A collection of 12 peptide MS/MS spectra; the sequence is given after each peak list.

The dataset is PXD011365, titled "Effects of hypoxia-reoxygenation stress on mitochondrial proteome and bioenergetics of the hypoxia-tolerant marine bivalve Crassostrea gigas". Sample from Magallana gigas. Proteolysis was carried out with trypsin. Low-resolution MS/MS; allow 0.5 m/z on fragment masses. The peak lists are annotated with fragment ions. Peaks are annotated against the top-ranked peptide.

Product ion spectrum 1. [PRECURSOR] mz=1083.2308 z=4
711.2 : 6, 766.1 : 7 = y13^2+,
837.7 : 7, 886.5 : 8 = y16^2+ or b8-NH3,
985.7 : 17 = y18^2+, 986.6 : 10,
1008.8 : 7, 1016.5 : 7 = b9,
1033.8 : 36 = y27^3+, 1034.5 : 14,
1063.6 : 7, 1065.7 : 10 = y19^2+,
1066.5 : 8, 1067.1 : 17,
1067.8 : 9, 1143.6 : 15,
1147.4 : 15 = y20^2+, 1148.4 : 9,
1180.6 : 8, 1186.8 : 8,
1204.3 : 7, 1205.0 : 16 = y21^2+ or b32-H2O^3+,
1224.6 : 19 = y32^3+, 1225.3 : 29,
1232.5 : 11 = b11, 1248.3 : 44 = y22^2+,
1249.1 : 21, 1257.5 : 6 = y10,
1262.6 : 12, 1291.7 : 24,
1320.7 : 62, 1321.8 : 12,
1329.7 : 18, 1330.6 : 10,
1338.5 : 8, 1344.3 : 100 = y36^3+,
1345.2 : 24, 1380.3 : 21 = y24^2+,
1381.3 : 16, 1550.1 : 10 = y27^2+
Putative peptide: NWASSLDELDTPIETYSDYC[+57.0215]PTVAAGTDKHEYTSYSSR - near certain
Calculated monoisotopic mass: 4328.8968 Da
Order not fixed by the main ion series: N1-W2, A3-L6, D7-L9, D10-T11, P12-E14, T15-Y16, S17-D18, P21-A25, G26-D28, K29-R38

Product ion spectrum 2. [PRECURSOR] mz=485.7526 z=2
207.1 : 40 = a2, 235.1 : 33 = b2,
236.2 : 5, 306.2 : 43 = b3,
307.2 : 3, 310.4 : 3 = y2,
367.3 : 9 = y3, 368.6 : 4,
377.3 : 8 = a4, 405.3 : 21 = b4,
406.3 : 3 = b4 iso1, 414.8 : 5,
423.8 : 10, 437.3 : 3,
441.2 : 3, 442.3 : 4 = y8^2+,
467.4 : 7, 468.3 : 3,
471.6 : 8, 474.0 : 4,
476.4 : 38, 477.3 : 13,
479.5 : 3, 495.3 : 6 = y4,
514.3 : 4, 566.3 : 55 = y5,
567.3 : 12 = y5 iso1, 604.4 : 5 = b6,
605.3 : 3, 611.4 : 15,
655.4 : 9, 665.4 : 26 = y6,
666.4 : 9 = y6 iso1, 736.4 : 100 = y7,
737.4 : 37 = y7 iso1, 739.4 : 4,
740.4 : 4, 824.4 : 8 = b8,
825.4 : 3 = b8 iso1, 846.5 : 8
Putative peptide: SFAVAQGYK - near certain
Calculated monoisotopic mass: 969.4920 Da
Order not fixed by the main ion series: none

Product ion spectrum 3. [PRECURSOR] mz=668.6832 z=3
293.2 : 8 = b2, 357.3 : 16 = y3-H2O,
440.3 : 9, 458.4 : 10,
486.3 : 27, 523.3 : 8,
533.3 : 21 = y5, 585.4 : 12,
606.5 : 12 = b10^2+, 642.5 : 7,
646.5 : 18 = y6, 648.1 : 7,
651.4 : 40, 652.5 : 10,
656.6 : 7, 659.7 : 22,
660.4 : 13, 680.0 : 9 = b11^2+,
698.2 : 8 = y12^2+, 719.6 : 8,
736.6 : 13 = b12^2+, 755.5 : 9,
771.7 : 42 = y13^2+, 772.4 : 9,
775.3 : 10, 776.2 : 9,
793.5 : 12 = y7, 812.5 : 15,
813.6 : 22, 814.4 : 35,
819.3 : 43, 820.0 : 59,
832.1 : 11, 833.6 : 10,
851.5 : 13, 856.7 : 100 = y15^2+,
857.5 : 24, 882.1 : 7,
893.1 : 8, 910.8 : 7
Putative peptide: YEGIFRPNSFFISASIR - very likely
Calculated monoisotopic mass: 2003.0265 Da
Order not fixed by the main ion series: Y1-E2, G3-I4, R6-F10, S13-R17

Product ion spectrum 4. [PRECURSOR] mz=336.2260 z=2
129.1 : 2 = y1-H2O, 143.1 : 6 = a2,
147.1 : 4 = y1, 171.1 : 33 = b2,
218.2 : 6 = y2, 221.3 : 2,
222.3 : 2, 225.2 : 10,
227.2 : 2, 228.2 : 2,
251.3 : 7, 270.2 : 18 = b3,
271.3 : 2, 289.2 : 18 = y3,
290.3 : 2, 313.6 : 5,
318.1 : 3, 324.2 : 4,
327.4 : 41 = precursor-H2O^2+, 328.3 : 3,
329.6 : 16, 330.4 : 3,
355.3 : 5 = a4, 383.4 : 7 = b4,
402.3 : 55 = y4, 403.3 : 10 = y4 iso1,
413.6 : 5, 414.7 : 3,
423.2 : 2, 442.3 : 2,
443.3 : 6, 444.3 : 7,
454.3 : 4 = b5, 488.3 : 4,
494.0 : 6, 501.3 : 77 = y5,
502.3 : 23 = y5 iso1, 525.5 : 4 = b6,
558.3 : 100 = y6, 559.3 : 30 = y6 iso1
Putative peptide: LGVLAAK - near certain
Calculated monoisotopic mass: 670.4378 Da
Order not fixed by the main ion series: none

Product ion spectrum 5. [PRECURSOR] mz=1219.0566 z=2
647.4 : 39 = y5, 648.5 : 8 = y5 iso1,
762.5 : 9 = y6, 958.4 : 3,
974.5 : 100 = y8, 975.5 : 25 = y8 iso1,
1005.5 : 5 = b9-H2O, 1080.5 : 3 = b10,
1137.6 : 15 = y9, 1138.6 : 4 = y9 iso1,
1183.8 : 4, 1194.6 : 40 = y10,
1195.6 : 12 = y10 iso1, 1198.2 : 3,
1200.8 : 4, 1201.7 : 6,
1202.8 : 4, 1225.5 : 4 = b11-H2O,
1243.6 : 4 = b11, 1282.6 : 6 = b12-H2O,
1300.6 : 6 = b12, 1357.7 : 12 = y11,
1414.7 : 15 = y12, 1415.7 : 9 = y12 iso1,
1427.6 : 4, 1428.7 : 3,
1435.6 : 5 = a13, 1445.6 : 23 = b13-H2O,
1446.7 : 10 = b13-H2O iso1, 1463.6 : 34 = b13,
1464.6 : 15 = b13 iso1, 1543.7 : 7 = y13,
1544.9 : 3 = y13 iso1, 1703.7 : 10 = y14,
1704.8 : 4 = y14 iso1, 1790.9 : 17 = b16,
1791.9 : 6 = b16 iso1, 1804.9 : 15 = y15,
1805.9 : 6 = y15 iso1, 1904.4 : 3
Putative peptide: FGTVEVTC[+57.0215]EGYGYPDDPYVLR - near certain
Calculated monoisotopic mass: 2436.0944 Da
Order not fixed by the main ion series: F1-V6, P14-D15, P17-R21

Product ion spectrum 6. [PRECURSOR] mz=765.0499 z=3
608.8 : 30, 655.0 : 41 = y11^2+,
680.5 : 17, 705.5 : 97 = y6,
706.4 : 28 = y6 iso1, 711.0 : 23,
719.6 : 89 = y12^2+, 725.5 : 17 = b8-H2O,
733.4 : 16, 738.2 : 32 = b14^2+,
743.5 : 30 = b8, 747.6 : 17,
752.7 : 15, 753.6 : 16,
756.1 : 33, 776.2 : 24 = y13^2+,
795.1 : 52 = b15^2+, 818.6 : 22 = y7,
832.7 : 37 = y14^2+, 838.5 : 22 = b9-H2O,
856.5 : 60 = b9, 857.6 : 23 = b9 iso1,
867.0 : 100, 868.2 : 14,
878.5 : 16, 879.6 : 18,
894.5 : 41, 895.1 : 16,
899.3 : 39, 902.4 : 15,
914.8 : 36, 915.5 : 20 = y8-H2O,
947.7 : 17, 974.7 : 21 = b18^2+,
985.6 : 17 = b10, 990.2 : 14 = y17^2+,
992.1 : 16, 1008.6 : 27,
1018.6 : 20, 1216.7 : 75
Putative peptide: SAGVDSILIENM[+15.9949]NDLPYVQAK - very likely
Calculated monoisotopic mass: 2292.1308 Da
Taxon: Magallana gigas
Order not fixed by the main ion series: S1-V4, D5-I7, N11-D14, P16-V18, Q19-K21

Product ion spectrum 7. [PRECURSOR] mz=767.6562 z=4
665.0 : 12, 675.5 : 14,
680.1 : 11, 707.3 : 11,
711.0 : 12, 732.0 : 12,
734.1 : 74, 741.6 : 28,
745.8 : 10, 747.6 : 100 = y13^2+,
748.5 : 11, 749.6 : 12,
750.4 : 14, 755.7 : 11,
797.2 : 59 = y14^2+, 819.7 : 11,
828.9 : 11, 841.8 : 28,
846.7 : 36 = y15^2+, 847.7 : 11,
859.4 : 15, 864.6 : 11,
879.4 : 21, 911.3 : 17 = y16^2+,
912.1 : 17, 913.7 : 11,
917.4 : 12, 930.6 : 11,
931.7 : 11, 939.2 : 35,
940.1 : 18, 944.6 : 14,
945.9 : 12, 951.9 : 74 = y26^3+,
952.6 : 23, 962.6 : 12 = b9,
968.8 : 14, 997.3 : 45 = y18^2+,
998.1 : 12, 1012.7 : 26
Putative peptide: LTFALTDLSIGDEVVPMLHTDVITTHTK - very likely
Calculated monoisotopic mass: 3066.5947 Da
Order not fixed by the main ion series: L1-T2, F3-S9, G11-D12, P16-K28

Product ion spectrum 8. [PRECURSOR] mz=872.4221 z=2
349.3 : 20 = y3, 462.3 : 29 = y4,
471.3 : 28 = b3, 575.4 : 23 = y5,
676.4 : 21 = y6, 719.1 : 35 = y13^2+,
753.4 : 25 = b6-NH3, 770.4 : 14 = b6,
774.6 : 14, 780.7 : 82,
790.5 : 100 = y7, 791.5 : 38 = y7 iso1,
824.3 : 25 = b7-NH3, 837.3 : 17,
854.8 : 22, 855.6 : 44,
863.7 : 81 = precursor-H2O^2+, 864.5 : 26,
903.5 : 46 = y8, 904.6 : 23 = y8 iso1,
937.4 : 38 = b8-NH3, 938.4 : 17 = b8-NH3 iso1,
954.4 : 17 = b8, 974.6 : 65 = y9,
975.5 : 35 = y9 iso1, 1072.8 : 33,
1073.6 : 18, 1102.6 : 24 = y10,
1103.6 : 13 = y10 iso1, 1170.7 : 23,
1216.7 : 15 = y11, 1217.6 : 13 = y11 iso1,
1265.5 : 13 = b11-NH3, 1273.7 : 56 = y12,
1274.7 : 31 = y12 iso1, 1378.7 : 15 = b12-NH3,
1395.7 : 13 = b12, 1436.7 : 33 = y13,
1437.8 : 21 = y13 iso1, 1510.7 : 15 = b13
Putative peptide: C[+57.0215]FYGNQAINTLLDSK - near certain
Calculated monoisotopic mass: 1742.8298 Da
Order not fixed by the main ion series: C1-F2, S14-K15

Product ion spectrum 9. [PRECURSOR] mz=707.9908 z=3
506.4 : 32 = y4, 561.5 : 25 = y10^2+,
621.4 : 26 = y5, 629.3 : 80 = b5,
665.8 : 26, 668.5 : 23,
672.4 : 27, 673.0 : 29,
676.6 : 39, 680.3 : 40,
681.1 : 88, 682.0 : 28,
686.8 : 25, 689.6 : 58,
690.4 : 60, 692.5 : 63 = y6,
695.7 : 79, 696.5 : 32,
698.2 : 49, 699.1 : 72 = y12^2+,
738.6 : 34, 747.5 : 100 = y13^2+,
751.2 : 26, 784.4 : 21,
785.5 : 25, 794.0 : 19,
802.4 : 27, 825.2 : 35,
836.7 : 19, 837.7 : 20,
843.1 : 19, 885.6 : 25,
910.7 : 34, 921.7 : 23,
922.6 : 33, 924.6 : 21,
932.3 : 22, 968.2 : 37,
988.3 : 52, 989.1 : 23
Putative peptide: C[+57.0215]QNLLPC[+57.0215]DSDNLADPYVK - very likely
Calculated monoisotopic mass: 2120.9507 Da
Order not fixed by the main ion series: C1-L5, C7-D8, S9-L12, P15-K18

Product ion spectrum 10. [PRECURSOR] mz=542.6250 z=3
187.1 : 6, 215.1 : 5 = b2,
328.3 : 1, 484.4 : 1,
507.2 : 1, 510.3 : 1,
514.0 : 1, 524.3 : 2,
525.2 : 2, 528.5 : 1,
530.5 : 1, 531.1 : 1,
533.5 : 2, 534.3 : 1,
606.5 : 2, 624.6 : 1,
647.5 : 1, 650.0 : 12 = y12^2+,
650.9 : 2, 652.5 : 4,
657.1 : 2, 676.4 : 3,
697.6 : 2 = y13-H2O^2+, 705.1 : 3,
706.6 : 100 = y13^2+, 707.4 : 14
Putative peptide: TILSLMTAEIHPDGK - very likely
Calculated monoisotopic mass: 1624.8494 Da
Order not fixed by the main ion series: T1-I2, S4-K15

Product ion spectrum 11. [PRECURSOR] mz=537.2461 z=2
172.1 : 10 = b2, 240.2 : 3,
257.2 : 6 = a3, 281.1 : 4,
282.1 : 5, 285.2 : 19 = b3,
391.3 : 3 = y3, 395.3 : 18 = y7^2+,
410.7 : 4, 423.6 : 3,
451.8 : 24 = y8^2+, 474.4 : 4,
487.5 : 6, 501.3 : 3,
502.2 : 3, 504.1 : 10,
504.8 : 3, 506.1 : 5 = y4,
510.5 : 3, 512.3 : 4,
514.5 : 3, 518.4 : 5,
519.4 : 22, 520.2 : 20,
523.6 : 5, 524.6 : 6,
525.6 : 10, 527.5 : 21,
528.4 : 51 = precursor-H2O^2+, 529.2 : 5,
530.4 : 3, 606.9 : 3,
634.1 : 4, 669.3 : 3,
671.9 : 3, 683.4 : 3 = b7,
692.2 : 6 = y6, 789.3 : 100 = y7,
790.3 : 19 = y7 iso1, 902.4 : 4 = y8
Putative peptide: GNLPDADSER - near certain
Calculated monoisotopic mass: 1072.4785 Da
Taxon: Magallana gigas
Order not fixed by the main ion series: G1-N2, D5-A6, S8-R10

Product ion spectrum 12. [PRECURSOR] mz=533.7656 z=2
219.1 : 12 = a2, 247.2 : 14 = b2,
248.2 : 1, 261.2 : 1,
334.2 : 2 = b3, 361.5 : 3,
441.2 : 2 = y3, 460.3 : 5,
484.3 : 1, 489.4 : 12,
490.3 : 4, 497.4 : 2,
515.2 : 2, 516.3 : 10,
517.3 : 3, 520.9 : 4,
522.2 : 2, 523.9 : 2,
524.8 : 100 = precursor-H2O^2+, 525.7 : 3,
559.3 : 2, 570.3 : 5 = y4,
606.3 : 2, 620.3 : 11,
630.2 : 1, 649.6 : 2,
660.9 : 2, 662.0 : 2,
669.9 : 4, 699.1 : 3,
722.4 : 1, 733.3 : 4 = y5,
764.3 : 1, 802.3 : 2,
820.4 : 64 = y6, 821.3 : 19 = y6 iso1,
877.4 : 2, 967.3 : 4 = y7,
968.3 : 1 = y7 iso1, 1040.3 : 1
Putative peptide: VFSYEFFK - near certain
Calculated monoisotopic mass: 1065.5171 Da
Order not fixed by the main ion series: F6-K8